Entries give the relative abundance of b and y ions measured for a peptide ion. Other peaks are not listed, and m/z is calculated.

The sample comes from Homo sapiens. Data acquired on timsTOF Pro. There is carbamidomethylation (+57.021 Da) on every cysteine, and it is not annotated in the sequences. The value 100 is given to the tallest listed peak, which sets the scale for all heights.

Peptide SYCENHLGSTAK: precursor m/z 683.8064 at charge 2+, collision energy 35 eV
	218.150 / 56 (y2)
	251.103 / 50 (b2)
	406.230 / 28 (y4)
	411.133 / 64 (b3)
	463.251 / 19 (y5)
	540.176 / 49 (b4)
	576.335 / 48 (y6)
	654.219 / 40 (b5)
	713.394 / 100 (y7)
	791.278 / 42 (b6)
	827.437 / 12 (y8)
	904.362 / 42 (b7)
	956.480 / 50 (y9)
	961.383 / 36 (b8)
	1048.415 / 24 (b9)
	1116.510 / 51 (y10)
	1279.574 / 10 (y11)

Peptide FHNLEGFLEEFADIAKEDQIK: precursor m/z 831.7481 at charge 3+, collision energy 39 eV
	285.135 / 61 (b2)
	380.714 / 23 (y6++)
	388.255 / 19 (y3)
	399.178 / 26 (b3)
	416.232 / 21 (y7++)
	472.774 / 49 (y8++)
	479.743 / 34 (b8++)
	503.282 / 40 (y4)
	512.262 / 7 (b4)
	530.288 / 36 (y9++)
	544.264 / 43 (b9++)
	565.806 / 21 (y10++)
	608.785 / 44 (b10++)
	632.325 / 45 (y5)
	639.340 / 68 (y11++)
	641.304 / 44 (b5)
	682.320 / 11 (b11++)
	698.326 / 14 (b6)
	703.862 / 27 (y12++)
	760.420 / 77 (y6)
	768.383 / 27 (y13++)
	775.352 / 16 (b13++)
	824.925 / 11 (y14++)
	831.457 / 28 (y7)
	831.894 / 51 (b14++)
	845.394 / 5 (b7)
	898.459 / 20 (y15++)
	926.970 / 23 (y16++)
	944.541 / 6 (y8)
	958.478 / 32 (b8)
	991.491 / 13 (y17++)
	1048.033 / 14 (y18++)
	1053.494 / 11 (b18++)
	1059.568 / 5 (y9)
	1087.521 / 17 (b9)
	1105.055 / 100 (y19++)
	1117.524 / 24 (b19++)
	1130.605 / 21 (y10)
	1173.584 / 17 (y20++)
	1174.066 / 29 (b20++)
	1216.563 / 10 (b10)
	1277.674 / 6 (y11)
	1363.632 / 23 (b11)
	1406.716 / 23 (y12)

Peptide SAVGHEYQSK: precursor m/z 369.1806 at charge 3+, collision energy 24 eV
	234.145 / 100 (y2)
	362.203 / 16 (y3)
	396.188 / 80 (y6++)
	424.698 / 68 (y7++)
	452.225 / 95 (b5)
	474.233 / 76 (y8++)
	525.267 / 99 (y4)
	581.268 / 35 (b6)
	654.309 / 81 (y5)
	848.390 / 92 (y7)

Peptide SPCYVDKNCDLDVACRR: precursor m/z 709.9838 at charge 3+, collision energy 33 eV
	331.182 / 40 (y5++)
	345.123 / 18 (b3)
	445.237 / 100 (y7++)
	508.186 / 45 (b4)
	582.766 / 39 (y9++)
	607.254 / 15 (b5)
	639.788 / 62 (y10++)
	661.356 / 30 (y5)
	703.835 / 61 (y11++)
	722.281 / 15 (b6)
	761.348 / 51 (y12++)
	776.383 / 27 (y6)
	810.883 / 91 (y13++)
	889.467 / 19 (y7)
	892.414 / 80 (y14++)
	964.419 / 57 (b8)
	972.430 / 37 (y15++)
	977.416 / 18 (b16++)
	1020.956 / 31 (y16++)
	1124.450 / 37 (b9)
	1239.477 / 8 (b10)